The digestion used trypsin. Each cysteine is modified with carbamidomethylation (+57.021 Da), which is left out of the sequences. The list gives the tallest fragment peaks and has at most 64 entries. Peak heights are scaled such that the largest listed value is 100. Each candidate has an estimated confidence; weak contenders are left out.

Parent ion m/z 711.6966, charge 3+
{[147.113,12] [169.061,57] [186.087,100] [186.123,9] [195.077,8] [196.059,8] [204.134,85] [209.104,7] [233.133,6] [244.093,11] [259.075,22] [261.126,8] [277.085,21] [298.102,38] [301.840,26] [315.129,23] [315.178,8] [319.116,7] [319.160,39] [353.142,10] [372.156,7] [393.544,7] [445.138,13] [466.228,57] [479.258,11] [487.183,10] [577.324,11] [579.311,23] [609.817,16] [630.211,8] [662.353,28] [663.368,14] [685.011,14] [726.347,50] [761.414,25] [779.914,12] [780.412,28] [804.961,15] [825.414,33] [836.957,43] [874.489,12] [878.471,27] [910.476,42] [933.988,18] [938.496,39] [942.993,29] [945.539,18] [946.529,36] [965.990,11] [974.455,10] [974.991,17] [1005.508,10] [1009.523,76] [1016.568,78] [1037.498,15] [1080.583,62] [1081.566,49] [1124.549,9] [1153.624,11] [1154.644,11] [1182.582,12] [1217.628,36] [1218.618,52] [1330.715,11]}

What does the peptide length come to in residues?
19 residues long.

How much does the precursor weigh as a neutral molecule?
2132.068 Da, i.e. (m/z − 1.00728) × 3.

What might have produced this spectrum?
ANEM(ox)LDILHAALVM(ox)LFDGK
Assignment confidence: 99%

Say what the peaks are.
y1 at 147.11, b2-NH3 at 169.06, b2 at 186.09, y2-H2O at 186.12, y2 at 204.13, internal-HA at 209.10, internal-M(ox)L-CO at 233.13, internal-NE at 244.09, internal-EM(ox)-H2O at 259.08, internal-M(ox)L at 261.13, internal-EM(ox) at 277.09, b3-NH3 at 298.10, b3 at 315.13, y3 at 319.16, b4-NH3 at 445.14, y4 at 466.23, internal-DILH at 479.26, y5 at 579.31, y6-CH4SO at 662.35, y6 at 726.35, y7-CH4SO at 761.41, y14++ at 779.91, y7 at 825.41, y8 at 938.50, y9-CH4SO at 945.54, y17-NH3++ at 965.99, y9 at 1009.52, y10-CH4SO at 1016.57, y10 at 1080.58, b10 at 1124.55, y11 at 1217.63, y12 at 1330.72

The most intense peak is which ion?
m/z 186.087 is b2: the first 2 residues (AN), charge 1+.

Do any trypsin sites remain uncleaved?
None present.

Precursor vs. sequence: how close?
The error is +1.6 ppm, given a calculated m/z of 711.6955.

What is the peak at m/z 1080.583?
You are looking at y10 at m/z 1080.583, which corresponds to the last 10 residues (AALVMLFDGK), charge 1+.